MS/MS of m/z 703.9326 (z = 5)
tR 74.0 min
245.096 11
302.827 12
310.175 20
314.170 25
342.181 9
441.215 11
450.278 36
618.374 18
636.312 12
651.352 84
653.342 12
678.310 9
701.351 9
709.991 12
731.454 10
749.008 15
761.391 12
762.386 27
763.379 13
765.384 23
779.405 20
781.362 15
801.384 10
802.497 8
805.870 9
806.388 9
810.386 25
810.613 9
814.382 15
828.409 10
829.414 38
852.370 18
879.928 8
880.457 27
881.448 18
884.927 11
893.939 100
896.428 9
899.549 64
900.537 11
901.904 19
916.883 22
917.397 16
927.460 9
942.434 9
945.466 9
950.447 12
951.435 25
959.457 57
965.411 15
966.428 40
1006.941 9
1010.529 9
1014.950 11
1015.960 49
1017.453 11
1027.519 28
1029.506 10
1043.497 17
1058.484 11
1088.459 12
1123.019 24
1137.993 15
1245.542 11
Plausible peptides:
* DVVVDLVCYRRNGHNEMDEPM[Oxidation]FTQPLMYK [probable]
Calculated mass: 3514.6142 Da
Mass error: +3.5 ppm
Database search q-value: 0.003
Ions assigned:
y2	310.175
b3	314.170
int PLM	342.181
y3	441.215
y10++	636.312
y5	651.352
b19+++	749.008
y6-NH3	762.386
y6	779.405
b20+++	781.362
y7	880.457
y8	1027.519
b18++	1058.484

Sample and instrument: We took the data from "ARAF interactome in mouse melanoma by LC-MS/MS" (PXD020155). The sample under study is from Mus musculus. Sample details: strain: NRAS-mutated mouse melanoma cells; material: cultured melanoma cells; medium: HAM F-12 with 10% fetal bovine serum; extract: anti-ARAF immunoprecipitation, on-bead tryptic digest. Digested with trypsin. Instrument: Q Exactive HF-X, HCD.